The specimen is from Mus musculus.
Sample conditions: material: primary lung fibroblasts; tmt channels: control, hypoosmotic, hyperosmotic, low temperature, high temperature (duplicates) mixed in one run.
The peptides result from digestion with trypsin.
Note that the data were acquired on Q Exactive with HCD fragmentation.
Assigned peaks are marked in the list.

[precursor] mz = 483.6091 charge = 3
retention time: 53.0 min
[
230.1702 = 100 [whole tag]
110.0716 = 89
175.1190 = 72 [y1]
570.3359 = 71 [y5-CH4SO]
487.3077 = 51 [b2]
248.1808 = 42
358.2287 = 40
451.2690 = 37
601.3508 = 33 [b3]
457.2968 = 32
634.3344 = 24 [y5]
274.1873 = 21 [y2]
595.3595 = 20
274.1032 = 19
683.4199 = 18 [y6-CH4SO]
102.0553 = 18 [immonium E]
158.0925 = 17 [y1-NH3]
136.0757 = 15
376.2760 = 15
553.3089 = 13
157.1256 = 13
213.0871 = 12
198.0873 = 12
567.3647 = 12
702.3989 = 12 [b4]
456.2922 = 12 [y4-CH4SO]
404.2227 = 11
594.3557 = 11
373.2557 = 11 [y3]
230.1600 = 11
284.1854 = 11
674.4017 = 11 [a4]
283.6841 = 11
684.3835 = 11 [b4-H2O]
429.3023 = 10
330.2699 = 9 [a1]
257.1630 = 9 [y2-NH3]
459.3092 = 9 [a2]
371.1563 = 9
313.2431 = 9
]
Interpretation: K[TMT6plex]ENTLNM[Oxidation]VVR
Probability: 85%
PTMs: a TMT 6/10/11-plex tag on K1 and oxidation on M7 | Calculated mass: 1447.8020 Da | Precursor mass error: +2.4 ppm | Share of listed intensity explained: 53% | Neutral mass: 1447.805 Da